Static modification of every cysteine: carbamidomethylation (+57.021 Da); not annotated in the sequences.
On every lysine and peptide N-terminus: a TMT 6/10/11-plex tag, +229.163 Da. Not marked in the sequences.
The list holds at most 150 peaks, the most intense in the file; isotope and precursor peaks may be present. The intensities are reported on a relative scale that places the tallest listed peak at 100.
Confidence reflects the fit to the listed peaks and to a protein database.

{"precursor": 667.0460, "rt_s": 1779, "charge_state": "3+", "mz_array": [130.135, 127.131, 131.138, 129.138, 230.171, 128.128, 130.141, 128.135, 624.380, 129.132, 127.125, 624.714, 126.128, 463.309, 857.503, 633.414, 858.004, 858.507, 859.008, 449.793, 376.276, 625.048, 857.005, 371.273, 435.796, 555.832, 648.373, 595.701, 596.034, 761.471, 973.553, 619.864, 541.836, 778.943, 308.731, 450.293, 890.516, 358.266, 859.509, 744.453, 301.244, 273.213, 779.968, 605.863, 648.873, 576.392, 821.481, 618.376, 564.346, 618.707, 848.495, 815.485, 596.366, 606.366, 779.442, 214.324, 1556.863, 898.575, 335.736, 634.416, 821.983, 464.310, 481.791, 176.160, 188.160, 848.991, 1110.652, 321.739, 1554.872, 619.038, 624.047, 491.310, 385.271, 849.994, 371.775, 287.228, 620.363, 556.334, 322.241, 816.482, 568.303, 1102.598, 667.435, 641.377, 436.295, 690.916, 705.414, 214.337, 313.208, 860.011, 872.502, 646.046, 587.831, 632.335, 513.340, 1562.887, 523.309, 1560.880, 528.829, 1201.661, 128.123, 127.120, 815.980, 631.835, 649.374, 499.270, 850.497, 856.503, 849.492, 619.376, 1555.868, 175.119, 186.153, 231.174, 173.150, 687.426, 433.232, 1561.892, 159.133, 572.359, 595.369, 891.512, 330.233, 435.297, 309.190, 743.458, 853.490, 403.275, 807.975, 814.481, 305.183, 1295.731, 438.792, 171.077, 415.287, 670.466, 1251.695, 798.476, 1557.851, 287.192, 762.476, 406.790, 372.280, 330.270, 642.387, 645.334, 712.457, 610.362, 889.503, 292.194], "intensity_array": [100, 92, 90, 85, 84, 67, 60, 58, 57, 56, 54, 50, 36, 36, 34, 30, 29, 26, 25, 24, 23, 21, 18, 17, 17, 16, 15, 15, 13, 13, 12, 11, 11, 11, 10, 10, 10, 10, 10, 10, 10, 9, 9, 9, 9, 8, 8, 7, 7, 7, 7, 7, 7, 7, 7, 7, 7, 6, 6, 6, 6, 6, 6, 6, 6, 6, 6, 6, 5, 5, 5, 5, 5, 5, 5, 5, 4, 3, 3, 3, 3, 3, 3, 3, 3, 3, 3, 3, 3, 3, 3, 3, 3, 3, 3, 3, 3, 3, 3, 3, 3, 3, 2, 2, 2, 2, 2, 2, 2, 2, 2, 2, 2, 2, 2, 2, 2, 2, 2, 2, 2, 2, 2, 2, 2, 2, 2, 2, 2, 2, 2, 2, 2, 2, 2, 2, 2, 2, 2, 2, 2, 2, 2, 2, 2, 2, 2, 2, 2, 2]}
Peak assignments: [(376.276, "y1"), (463.309, "y2"), (576.392, "y3"), (633.414, "y4"), (761.471, "y5"), (890.516, "y6"), (481.791, "b4++"), (358.266, "y1-H2O"), (743.458, "y5-H2O"), (872.502, "y6-H2O"), (973.553, "y7-CH4SO"), (1102.598, "y8-CH4SO"), (1201.661, "y9-CH4SO"), (670.466, "b2-CH4SO"), (898.575, "b4-CH4SO"), (230.171, "intact tag"), (126.128, "tag reporter"), (127.120, "tag reporter"), (127.125, "tag reporter"), (127.131, "tag reporter"), (128.123, "tag reporter"), (128.128, "tag reporter"), (128.135, "tag reporter"), (129.132, "tag reporter"), (129.138, "tag reporter"), (130.135, "tag reporter"), (130.141, "tag reporter"), (131.138, "tag reporter"), (231.174, "intact tag 13C"), (464.310, "y2 13C"), (634.416, "y4 13C"), (762.476, "y5 13C"), (891.512, "y6 13C")]
Best hit: M(+15.99)KVEM(+15.99)EQGLSK
Estimated confidence: confident, 99%
PTMs: oxidation on M1 and oxidation on M5
Molecular formula: C77[13C]12H154N17[15N]3O26S2
Mass error: +3.2 ppm
Explained intensity: 55%
Backbone bonds with an ion: 7 of 10
From protein: Hexokinase-2 (Hk2, O08528)
Protein positions: 491-501
Protein's organism: Mus musculus
Observed mass: 1998.116 Da
Stretches of unproven order: M1-E4

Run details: The sample under study is from Mus musculus. Sample details: material: skeletal muscle. The digest was prepared with trypsin. Instrument | Q Exactive HF.